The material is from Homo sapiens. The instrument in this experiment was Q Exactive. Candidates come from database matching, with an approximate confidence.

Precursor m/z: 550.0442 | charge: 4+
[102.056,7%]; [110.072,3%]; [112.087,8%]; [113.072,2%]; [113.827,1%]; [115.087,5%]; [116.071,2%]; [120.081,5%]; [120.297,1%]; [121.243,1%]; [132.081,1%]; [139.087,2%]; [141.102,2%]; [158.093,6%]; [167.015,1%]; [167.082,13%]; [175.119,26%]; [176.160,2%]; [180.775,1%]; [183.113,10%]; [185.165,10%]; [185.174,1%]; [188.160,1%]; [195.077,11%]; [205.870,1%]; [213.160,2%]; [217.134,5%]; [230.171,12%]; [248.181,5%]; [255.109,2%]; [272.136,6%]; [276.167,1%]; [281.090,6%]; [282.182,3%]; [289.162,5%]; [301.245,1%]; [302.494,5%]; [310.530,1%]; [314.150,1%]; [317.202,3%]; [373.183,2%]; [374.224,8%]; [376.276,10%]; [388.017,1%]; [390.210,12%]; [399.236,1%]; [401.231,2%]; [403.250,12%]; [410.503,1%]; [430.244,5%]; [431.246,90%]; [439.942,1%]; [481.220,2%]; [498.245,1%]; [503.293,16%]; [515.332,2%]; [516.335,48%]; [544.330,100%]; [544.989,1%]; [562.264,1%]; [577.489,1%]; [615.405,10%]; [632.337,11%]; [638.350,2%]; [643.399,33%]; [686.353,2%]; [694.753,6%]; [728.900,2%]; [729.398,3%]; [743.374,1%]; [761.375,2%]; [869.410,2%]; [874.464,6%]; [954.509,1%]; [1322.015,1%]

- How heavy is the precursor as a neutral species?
  2196.148 Da, obtained as 4 × (m/z − 1.00728).

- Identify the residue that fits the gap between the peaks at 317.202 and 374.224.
  The residue mass of glycine (G) is 57.021, which matches the gap of 57.022.

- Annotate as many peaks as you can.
  y1 +R 175.12, y2 +N 289.16, y3 +T 390.21, y4 +L 503.29, y5 +E 632.34, y6 +E 761.38, y7 +L 874.46, b1 +(tmt)-S 317.20, b2 +G 374.22, b3 +G 431.25, b4 +I 544.33, b5 +V 643.40, y1-NH3 158.09, y2-NH3 272.14, y3-NH3 373.18, y6-H2O 743.37, y12-H3PO4++ 728.90, a3 403.25, a4 516.34, a5 615.41, int(IV-CO) 185.17, int(IV) 213.16, int(IS(ph)) 281.09, int(RLE) 399.24, int(PFR) 401.23, Imm-E 102.06, Imm-R-NH3 112.09, Imm-F 120.08, intact tag 230.17, y12-H3PO4++ isotope 729.40

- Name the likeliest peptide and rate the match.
  (tmt)-SGGIVIS(ph)PFRLEELTNR (prob. 0.99)

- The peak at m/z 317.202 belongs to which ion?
  You are looking at b1 at m/z 317.202, which corresponds to the first residue (S), charge 1+.

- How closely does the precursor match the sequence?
  Against the calculated m/z of 550.0449, the error is -1.4 ppm.

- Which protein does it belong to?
  Coiled-coil domain-containing protein 6 (CCDC6, Q16204), residues 46 to 62.

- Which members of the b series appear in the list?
  b1, b2, b3, b4 and b5.